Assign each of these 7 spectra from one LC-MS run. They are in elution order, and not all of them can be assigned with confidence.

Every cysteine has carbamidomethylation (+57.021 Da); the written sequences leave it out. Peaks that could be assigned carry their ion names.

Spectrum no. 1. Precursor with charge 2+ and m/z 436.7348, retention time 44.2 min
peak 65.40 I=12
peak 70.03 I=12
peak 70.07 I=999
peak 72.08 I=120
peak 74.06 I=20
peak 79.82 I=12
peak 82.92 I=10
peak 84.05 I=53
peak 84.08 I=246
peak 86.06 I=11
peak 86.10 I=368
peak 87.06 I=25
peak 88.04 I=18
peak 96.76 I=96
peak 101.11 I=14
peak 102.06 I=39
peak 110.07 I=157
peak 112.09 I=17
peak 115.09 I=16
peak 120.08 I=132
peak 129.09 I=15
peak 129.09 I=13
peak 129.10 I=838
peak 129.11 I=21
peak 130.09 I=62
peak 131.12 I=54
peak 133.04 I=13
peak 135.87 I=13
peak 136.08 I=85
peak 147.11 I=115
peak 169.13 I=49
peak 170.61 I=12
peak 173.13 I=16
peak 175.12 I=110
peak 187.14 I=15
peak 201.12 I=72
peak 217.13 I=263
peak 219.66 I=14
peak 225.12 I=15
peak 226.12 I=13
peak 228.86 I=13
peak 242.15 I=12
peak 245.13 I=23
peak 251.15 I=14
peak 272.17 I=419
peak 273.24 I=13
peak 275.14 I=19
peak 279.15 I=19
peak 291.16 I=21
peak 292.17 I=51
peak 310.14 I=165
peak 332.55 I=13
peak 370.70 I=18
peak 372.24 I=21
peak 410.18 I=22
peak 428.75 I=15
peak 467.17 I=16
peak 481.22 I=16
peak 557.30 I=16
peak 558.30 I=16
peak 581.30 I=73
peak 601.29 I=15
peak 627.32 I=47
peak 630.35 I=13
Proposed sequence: unassigned

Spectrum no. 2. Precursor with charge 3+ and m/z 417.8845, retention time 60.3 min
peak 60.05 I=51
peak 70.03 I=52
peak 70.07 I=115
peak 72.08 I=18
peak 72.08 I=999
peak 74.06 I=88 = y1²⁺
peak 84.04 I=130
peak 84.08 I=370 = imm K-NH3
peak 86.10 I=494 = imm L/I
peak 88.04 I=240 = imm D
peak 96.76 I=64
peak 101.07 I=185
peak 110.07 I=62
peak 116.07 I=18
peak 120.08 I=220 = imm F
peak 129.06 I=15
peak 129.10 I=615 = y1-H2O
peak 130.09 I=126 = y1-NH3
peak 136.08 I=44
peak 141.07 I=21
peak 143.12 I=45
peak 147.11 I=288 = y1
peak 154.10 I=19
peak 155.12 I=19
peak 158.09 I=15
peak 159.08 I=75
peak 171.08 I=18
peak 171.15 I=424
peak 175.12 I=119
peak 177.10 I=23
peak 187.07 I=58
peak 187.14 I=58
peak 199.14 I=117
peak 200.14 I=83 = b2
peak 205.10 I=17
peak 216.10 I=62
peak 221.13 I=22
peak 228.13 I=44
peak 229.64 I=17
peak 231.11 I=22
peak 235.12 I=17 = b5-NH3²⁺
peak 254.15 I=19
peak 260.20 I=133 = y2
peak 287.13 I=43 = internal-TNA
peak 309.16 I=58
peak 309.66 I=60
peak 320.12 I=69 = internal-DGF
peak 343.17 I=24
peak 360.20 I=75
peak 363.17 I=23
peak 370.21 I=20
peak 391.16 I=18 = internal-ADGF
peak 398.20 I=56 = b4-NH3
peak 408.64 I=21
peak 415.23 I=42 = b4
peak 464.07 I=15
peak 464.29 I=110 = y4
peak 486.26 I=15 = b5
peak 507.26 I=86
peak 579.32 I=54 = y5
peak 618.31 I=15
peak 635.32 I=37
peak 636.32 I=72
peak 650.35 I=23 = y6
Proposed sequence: AKTNADADGFIK via the M+1 peak (high)

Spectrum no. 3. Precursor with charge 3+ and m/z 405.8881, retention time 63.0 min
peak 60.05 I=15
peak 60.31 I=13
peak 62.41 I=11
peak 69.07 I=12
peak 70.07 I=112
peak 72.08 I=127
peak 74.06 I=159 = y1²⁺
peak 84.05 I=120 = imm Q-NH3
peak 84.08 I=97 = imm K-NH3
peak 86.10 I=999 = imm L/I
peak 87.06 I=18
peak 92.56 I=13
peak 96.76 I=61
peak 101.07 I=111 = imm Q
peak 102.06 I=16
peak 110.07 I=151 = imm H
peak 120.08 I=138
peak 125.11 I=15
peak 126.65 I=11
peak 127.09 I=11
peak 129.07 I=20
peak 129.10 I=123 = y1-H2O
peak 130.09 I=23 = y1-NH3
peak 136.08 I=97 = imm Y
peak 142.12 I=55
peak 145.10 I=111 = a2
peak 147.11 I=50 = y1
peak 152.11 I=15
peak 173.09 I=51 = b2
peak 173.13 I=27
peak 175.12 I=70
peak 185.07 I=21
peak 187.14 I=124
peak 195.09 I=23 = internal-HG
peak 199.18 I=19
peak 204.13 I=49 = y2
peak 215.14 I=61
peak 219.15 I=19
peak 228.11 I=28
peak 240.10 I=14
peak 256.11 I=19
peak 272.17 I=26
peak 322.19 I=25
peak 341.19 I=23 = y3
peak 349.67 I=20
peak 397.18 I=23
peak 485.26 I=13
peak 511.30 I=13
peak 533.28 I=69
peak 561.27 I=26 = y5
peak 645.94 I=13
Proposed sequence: TAQQLIGYHGK (low)

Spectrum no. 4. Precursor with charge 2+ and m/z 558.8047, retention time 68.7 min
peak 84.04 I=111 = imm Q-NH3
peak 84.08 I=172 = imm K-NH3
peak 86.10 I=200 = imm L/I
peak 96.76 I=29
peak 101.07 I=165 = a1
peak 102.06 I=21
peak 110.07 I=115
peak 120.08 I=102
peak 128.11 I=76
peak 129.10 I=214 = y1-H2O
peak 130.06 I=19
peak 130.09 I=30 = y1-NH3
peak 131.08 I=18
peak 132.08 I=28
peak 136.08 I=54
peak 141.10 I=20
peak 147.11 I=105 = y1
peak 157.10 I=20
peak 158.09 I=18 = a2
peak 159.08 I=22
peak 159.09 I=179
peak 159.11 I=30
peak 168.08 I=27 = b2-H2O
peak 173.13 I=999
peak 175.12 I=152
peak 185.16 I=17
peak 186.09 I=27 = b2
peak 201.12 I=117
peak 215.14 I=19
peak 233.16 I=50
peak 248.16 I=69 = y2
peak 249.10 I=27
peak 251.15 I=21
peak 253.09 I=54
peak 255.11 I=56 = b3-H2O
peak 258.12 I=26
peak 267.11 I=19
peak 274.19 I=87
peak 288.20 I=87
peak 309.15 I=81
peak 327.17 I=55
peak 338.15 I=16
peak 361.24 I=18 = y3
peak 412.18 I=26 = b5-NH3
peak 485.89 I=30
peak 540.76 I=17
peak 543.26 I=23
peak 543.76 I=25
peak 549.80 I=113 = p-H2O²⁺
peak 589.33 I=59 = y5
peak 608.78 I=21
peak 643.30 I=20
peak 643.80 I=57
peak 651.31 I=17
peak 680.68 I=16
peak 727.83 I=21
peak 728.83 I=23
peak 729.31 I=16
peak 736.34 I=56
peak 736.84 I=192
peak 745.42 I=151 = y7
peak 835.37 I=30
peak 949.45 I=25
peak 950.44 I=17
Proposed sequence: QGSVGVNNLTK (high)

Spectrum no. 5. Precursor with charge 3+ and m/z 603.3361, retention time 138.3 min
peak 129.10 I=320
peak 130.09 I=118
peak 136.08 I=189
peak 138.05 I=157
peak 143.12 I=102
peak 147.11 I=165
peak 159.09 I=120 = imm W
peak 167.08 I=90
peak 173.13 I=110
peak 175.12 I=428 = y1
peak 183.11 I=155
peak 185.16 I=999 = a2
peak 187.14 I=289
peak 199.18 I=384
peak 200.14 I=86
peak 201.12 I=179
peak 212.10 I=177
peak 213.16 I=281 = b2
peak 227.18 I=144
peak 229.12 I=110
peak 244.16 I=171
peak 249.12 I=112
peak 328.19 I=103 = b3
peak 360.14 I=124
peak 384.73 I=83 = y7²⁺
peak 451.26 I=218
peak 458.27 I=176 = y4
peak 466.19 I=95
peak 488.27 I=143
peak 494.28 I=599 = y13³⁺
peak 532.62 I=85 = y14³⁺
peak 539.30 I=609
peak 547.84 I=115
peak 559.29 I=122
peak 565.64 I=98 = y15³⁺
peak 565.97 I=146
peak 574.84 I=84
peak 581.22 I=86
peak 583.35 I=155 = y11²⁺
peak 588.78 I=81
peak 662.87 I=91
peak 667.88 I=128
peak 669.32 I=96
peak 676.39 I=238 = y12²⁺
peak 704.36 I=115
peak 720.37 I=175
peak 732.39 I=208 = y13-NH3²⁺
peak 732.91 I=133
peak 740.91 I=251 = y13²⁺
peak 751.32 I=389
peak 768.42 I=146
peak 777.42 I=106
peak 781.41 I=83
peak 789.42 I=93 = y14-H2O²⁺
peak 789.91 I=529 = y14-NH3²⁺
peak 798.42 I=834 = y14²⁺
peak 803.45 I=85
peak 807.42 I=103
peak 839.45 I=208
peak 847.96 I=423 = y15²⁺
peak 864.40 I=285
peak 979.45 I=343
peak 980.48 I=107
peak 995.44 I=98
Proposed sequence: IVDEWAGLRPGRPSVR (very high)

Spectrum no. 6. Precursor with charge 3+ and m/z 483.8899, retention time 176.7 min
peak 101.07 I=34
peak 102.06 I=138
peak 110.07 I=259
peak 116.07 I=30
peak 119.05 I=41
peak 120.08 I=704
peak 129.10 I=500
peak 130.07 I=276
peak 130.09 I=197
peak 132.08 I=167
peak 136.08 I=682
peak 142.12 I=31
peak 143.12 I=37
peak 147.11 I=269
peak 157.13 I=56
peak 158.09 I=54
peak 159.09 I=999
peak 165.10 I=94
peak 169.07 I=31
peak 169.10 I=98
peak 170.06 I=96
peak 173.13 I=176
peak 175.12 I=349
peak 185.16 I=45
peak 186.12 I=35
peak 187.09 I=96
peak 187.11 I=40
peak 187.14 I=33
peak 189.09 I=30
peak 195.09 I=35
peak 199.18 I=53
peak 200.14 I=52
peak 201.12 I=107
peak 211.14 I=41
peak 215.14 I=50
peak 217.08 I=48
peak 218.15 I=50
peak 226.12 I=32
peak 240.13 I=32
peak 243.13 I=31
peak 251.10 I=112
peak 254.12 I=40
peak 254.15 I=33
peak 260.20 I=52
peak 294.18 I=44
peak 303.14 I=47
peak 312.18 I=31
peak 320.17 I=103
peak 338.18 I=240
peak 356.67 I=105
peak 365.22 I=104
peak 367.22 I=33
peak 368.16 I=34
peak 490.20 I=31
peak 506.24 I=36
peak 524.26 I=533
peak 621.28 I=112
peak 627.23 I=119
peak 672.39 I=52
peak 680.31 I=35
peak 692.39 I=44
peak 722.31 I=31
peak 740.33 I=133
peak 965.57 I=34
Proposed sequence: unknown

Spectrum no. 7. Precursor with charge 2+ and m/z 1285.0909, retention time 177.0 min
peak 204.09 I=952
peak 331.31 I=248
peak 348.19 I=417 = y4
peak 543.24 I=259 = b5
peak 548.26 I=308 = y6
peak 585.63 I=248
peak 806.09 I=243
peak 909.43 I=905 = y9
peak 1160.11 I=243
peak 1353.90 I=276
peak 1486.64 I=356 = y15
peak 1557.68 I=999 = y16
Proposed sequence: EVANEGDALIAGGM(+15.99)SQTPTYAEGGSK (low)

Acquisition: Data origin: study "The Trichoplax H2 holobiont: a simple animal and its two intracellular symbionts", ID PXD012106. Origin (species): Trichoplax sp. H2. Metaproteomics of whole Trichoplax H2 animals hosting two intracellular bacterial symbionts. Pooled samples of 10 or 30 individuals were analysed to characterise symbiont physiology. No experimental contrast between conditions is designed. Proteins were digested with trypsin. Note that the data were acquired on Q Exactive with HCD fragmentation.